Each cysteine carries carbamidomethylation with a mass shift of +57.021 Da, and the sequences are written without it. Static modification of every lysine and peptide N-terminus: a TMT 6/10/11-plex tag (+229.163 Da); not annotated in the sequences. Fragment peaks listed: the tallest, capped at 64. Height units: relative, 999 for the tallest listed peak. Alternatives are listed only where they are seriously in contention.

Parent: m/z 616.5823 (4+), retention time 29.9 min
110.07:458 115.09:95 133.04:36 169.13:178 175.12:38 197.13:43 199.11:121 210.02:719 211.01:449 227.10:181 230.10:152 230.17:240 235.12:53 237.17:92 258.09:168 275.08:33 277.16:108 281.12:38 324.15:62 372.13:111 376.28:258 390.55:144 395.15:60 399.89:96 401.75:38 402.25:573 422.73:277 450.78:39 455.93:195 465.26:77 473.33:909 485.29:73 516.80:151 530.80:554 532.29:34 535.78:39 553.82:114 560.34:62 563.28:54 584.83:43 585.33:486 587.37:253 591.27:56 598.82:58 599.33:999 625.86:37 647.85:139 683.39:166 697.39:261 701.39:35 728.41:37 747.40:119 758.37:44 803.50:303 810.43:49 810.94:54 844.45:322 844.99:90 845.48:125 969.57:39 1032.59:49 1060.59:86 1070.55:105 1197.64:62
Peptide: TKDPCHPVPEPCNPK - 0.99
Mods: only the fixed ones
Formula: C99[13C]12H178N25[15N]3O30S2
Theoretical neutral mass: 2462.3019 Da
Precursor mass error: -0.7 ppm
Bond coverage: 11 of 14
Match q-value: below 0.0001
Protein match: Cornifin-A (Sprr1a, Q62266)
Location: 37-51
Taxon: Mus musculus
Neutral mass: 2462.300 Da
Stretches of unproven order: T1-D3, P9-E10
Assigned peaks:
599.33,b6(2+)
473.33,y2
402.25,b3(2+)
530.80,b5(2+)
110.07,immonium H
844.45,y5
803.50,b3
422.73,y5(2+)
697.39,b8(2+)
376.28,y1
587.37,y3
230.17,whole tag
227.10,int. PE
169.13,int. PV-CO
258.09,int. PC
230.10,int. PC-CO
647.85,b7(2+)
199.11,int. PE-CO
747.40,y4
372.13,int. PCN
1070.55,y7
399.89,b6(3+)
237.17,y2(2+)
1060.59,b5
465.26,b8(3+)
324.15,int. PEP
1197.64,b6
395.15,int. PCH
591.27,int. PCHPV
810.94,b10(2+) isotope
235.12,int. HP
810.43,b10(2+)
1032.59,a5
197.13,int. PV
450.78,b4(2+)
535.78,y7(2+)
133.04,immonium C(cam)
275.08,int. CN

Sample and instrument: Derived from Mus musculus. Sample conditions: strain: C57BL/6N; sex: male and female mixed in TMT set. The proteins had been digested by trypsin. Mass spectrometer: Orbitrap Exploris 240. Fragmentation method: HCD.